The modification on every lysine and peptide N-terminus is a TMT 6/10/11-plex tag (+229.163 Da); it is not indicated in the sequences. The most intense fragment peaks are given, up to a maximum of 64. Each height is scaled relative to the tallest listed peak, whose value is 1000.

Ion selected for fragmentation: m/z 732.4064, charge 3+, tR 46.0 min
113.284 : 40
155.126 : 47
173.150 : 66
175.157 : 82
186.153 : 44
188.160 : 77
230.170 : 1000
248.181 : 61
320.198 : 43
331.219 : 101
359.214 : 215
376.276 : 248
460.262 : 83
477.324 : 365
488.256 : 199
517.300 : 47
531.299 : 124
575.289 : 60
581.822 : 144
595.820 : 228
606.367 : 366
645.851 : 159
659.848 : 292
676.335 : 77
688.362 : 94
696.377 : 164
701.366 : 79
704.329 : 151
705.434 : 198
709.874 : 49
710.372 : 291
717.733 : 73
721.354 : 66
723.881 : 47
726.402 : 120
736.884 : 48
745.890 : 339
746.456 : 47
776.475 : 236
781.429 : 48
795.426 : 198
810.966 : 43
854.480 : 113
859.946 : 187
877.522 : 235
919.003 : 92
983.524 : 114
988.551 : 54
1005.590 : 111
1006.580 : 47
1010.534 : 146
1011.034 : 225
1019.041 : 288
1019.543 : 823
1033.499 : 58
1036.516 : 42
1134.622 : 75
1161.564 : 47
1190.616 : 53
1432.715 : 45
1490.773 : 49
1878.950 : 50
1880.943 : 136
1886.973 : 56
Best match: EESEKEQTAVETK
Chance of being right: 99%
Modified residues: only the fixed ones
Theoretical neutral mass: 2194.1937 Da
Mass error: +1.7 ppm
Backbone bonds with an ion: 12 of 12
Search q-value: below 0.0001
Residues the ladder does not order: none
Matched peaks: whole tag = 230.17 | a1 = 331.22 | b1 = 359.21 | y1 = 376.28 | a2 = 460.26 | y2 = 477.32 | b2 = 488.26 | b5++ = 531.30 | b3 = 575.29 | b6++ = 595.82 | y3 = 606.37 | b7++ = 659.85 | a4 = 676.34 | b8-H2O++ = 701.37 | b4 = 704.33 | y4 = 705.43 | b8++ = 710.37 | precursor-H2O+++ = 726.40 | b9-H2O++ = 736.88 | b9++ = 745.89 | y5 = 776.48 | b10++ = 795.43 | y10++ = 810.97 | y11++ = 854.48 | b11++ = 859.95 | y6 = 877.52 | y12++ = 919.00 | y7-NH3 = 988.55 | y8 = 1134.62 | b9 = 1490.77

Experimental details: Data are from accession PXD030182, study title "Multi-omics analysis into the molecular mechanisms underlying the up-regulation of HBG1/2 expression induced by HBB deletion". The sample derives from Homo sapiens. Sample conditions: strain: HUDEP2; material: cells; mixed conditions: wild type and HBB knockout. Enzyme: trypsin. The peptide ions were fragmented by HCD; the mass spectrometer was LTQ Orbitrap.